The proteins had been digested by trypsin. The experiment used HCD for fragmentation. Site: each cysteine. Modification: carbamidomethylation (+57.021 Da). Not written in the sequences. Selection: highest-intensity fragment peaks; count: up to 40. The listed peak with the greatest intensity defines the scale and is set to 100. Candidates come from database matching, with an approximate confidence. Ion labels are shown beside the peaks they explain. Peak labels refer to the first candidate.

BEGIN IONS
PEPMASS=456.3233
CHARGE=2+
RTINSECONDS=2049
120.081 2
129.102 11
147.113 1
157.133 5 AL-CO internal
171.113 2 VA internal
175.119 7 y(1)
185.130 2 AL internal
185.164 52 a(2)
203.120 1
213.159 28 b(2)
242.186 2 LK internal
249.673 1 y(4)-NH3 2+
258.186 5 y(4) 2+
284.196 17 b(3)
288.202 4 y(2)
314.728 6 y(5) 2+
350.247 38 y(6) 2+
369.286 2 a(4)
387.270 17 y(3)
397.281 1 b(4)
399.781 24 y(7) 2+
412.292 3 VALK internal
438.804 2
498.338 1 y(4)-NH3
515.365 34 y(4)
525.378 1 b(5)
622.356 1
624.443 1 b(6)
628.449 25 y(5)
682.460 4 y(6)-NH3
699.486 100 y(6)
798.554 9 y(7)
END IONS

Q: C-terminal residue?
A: That is arginine (R).

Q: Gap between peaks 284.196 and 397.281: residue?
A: Gap: 113.085 | Match: leucine or isoleucine (L/I) | Residue mass: 113.084

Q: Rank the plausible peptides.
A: LVALKVIR, probability 99%